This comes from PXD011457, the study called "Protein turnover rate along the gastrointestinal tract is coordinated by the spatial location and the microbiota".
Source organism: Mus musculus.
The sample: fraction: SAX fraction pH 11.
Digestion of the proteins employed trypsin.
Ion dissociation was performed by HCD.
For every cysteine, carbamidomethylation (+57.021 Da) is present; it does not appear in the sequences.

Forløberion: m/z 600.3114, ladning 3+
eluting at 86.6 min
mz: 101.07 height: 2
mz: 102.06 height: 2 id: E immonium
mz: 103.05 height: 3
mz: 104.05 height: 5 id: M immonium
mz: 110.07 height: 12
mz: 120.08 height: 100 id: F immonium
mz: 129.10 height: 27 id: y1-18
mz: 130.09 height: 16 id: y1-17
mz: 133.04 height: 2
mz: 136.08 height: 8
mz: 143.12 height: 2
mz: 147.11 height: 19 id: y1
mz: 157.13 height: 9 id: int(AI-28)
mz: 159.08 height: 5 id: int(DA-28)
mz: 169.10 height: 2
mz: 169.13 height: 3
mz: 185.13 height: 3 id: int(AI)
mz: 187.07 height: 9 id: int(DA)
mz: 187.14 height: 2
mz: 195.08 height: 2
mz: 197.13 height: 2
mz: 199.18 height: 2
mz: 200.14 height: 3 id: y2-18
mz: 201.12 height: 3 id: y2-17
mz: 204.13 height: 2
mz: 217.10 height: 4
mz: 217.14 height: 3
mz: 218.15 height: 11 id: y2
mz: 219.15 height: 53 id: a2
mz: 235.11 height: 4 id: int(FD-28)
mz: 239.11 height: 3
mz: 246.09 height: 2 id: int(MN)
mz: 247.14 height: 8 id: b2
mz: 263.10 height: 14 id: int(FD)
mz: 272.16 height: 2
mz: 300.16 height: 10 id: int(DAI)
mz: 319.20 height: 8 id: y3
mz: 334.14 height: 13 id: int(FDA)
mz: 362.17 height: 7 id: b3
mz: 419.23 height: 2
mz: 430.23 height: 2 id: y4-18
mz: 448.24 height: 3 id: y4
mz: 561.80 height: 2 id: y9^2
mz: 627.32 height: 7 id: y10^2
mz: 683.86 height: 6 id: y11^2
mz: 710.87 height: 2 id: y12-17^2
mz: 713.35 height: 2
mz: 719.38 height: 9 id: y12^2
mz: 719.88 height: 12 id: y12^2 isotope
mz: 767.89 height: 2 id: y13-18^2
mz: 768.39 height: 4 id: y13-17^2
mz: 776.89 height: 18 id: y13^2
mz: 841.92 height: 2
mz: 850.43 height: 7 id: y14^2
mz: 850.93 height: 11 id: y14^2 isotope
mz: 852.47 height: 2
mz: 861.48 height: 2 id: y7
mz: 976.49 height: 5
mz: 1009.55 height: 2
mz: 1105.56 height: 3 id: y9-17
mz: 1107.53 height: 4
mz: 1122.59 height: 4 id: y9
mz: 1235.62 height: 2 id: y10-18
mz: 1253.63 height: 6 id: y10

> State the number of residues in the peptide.
15 residues in total.

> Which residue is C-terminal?
Lysine [K].

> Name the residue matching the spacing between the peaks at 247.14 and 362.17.
The gap amounts to 115.03; the matching residue is aspartate (D) at residue mass 115.03.

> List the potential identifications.
VFDAIMNFRKEETAK, 0.99

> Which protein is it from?
Elongation factor 2 (Eef2, P58252), residues 300 to 314.